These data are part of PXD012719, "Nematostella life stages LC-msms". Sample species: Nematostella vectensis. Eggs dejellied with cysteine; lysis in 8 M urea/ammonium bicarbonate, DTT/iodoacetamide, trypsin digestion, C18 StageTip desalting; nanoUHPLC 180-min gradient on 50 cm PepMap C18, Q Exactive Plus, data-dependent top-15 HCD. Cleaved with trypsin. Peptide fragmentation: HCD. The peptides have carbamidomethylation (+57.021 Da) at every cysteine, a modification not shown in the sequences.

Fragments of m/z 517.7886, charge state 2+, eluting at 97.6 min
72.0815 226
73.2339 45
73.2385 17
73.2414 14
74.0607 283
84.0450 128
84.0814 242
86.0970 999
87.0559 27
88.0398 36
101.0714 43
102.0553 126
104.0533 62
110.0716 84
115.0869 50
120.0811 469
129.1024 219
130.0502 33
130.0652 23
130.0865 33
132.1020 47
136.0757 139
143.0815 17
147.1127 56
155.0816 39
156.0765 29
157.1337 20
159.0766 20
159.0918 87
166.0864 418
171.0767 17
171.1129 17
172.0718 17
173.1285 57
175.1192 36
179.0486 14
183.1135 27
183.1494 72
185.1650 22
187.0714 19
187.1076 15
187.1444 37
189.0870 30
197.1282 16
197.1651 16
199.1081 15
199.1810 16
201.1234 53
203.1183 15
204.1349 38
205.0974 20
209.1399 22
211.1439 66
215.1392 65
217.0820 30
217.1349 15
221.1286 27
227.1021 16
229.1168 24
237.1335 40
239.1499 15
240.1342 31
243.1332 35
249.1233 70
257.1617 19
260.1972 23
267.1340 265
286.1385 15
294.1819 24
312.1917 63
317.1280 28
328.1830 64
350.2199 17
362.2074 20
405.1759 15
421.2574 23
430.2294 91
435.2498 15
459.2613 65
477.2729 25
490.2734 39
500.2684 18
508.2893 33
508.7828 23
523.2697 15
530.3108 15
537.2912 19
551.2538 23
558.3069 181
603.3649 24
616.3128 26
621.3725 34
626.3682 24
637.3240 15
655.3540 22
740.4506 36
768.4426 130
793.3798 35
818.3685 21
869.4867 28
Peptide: KQGMLPLTF (strong)
Chemical formula: C48H79N11O12S | Theoretical neutral mass: 1033.5630 Da | Precursor mass error: -0.4 ppm | Explained intensity: 61% | Protein: aconitate hydratase (NEMVEDRAFT_v1g179073, A7RKR4) | Protein positions: 604-612 | Measured neutral mass: 1033.563 Da | Cleavage: one end was not made by the enzyme | Residues whose order the peaks leave open: K1-Q2, G3-L5
Fragment ions: 74.0607 T immonium, 84.0450 Q-NH3 immonium, 84.0814 K-NH3 immonium, 86.0970 L/I immonium, 101.0714 Q immonium, 104.0533 M immonium, 120.0811 F immonium, 166.0864 y1, 183.1494 internal-LP-CO, 187.1444 internal-LT-CO, 197.1282 internal-LT-H2O, 211.1439 internal-LP, 215.1392 internal-LT, 239.1499 b2-H2O, 240.1342 b2-NH3, 249.1233 y2-H2O, 257.1617 b2, 267.1340 y2, 294.1819 internal-PLT-H2O, 312.1917 internal-PLT, 317.1280 internal-QGM, 328.1830 b6^2, 362.2074 y3-H2O, 435.2498 b8^2, 459.2613 y4-H2O, 477.2729 y4, 508.7828 precursor-H2O^2, 530.3108 a5, 558.3069 b5, 655.3540 b6, 740.4506 a7, 768.4426 b7, 869.4867 b8